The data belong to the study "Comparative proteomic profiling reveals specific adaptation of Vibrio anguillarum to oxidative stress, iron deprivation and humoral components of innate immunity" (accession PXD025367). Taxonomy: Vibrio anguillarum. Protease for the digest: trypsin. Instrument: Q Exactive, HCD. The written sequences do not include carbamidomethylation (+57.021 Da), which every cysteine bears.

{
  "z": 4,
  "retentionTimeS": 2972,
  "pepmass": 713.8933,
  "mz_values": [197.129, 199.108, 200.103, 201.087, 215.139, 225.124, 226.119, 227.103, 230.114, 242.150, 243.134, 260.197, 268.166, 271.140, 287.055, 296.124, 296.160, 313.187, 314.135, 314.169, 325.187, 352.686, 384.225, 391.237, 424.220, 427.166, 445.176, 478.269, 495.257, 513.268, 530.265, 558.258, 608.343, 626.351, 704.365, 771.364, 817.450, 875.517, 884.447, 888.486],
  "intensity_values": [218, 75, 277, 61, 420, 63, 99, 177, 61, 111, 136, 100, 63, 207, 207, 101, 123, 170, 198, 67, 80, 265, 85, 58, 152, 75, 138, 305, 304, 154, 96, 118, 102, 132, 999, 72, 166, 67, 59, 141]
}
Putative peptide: EIAQAIITAGIAVNKNDELALPESMLK (prob. 90%)
PTMs: none | Molecular formula: C125H214N32O41S | Theoretical neutral mass: 2851.5365 Da | Protein match: S-ribosylhomocysteine lyase (luxS, A0AAW4BEP5) | Protein positions: 141-167 | Measured neutral mass: 2851.544 Da | Residues whose order the peaks leave open: E1-I2, Q4-A5, I7-L19, P22-E23, L26-K27
Labelled peaks: 260.20 y2; 391.24 y3; 478.27 y4; 704.37 y6; 352.69 y6²⁺; 817.45 y7; 888.49 y8; 243.13 b2; 314.17 b3; 513.27 b5; 626.35 b6; 225.12 b2-H2O; 296.16 b3-H2O; 424.22 b4-H2O; 495.26 b5-H2O; 608.34 b6-H2O; 215.14 a2; 199.11 internal PE-CO; 200.10 internal AQ; 227.10 internal PE; 230.11 internal TAG; 242.15 internal AGI; 271.14 internal AQA; 296.12 internal PES-H2O; 313.19 internal IAQ; 314.14 internal PES; 384.23 internal IAQA; 445.18 internal PESM; 558.26 internal PESML